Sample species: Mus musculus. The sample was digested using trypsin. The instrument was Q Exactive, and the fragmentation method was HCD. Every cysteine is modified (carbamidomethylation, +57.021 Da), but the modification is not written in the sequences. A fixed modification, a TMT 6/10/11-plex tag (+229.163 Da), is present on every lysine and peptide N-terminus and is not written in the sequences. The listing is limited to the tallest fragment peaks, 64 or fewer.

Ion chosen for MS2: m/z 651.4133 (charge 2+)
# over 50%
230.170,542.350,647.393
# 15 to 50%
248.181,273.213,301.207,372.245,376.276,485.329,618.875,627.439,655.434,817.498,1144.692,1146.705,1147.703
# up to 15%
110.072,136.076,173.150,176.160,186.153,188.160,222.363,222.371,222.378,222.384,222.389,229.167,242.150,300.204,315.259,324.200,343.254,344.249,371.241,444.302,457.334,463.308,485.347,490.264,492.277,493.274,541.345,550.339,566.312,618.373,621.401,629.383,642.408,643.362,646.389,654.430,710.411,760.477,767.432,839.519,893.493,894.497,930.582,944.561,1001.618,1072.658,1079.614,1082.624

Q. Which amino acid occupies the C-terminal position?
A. Lysine [K].

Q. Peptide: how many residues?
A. Peptide length = 9 residues.

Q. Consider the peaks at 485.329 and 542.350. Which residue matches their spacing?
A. The gap comes to 57.021. The residue that fits is glycine (G), residue mass 57.021.

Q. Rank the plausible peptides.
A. AALGLPSSK (very strong, 99%)

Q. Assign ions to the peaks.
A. 376.276 -> y1+, 463.308 -> y2+, 550.339 -> y3+, 647.393 -> y4+, 324.200 -> y4++, 760.477 -> y5+, 817.498 -> y6+, 930.582 -> y7+, 1001.618 -> y8+, 301.207 -> b1+, 372.245 -> b2+, 485.329 -> b3+, 542.350 -> b4+, 655.434 -> b5+, 839.519 -> b7+, 629.383 -> y4-H2O+, 273.213 -> a1+, 344.249 -> a2+, 457.334 -> a3+, 627.439 -> a5+, 642.408 -> prec-H2O++, 242.150 -> ALG internal, 230.170 -> whole tag

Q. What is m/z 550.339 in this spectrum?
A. You are looking at y3+ at m/z 550.339, which corresponds to the last 3 residues (SSK), charge 1+.

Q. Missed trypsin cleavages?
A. No, none.

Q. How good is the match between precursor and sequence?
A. The calculated m/z comes out at 651.4133, for an error of 0.0 ppm.